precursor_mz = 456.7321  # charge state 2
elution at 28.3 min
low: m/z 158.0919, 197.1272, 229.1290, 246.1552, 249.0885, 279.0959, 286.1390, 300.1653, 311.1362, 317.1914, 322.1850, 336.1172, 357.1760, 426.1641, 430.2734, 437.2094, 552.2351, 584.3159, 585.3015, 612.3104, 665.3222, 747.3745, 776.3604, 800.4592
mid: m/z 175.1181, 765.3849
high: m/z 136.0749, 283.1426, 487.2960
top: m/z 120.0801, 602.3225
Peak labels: 175.1181 y1+ +R, 246.1552 y2+ +A, 317.1914 y3+ +A, 430.2734 y4+ +L, 487.2960 y5+ +G, 602.3225 y6+ +D, 765.3849 y7+ +Y, 311.1362 b2+ +FY, 426.1641 b3+ +D, 158.0919 y1-NH3+, 229.1290 y2-NH3+, 300.1653 y3-NH3+, 584.3159 y6-H2O+, 585.3015 y6-NH3+, 747.3745 y7-H2O+, 283.1426 a2+, 279.0959 internal YD, 286.1390 internal DGL, 336.1172 internal YDG, 357.1760 internal DGLA, 120.0801 Imm-F, 136.0749 Imm-Y
Candidate: FYDGLAAR (confidence 99%)
Mods: none | Chemical formula: C42H61N11O12 | Error: -0.5 ppm | Intensity explained: 96% | Cleavages seen: 7 of 7 | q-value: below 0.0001 | Protein match: Protein transport protein SEC23 (sec-23, Q9U2Z1) | Protein positions: 387-394 | Precursor neutral mass: 911.450 Da | Order not fixed by the main ion series: none

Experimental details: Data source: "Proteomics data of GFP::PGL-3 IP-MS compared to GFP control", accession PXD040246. Sample source (organism): Caenorhabditis elegans. Experimental condition: material: embryos; treatment: heat stress (26 °C); extract: GFP-Trap immunoprecipitation. Proteins were proteolysed with trypsin. The measurements used Orbitrap Exploris 480 as the mass spectrometer and HCD for fragmentation.